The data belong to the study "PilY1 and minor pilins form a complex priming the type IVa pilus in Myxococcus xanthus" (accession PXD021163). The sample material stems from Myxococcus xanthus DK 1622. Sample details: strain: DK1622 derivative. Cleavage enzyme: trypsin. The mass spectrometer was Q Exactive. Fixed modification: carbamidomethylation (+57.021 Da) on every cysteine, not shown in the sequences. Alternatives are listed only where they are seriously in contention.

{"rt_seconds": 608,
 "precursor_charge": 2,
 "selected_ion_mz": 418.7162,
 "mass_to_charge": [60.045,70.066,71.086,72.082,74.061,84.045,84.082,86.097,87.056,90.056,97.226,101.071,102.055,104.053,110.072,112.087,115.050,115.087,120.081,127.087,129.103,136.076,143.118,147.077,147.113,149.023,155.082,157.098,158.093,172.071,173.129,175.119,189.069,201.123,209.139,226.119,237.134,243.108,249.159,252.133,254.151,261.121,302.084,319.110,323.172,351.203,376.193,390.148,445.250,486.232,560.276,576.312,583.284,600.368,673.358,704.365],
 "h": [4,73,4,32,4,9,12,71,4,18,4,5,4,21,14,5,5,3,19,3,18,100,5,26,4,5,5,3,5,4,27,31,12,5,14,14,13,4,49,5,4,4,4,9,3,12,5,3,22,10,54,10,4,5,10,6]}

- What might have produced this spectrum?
  YIDGNVR [highly likely]

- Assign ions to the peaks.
  72.082 imm. V | 86.097 imm. L/I | 87.056 imm. N | 112.087 imm. R-17 | 136.076 imm. Y | 158.093 y1-17 | 172.071 int(GN) | 175.119 y1 | 249.159 a2 | 445.250 y4 | 560.276 y5 | 673.358 y6

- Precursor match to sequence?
  The calculated m/z equals 418.7167; accordingly, the error equals -1.2 ppm.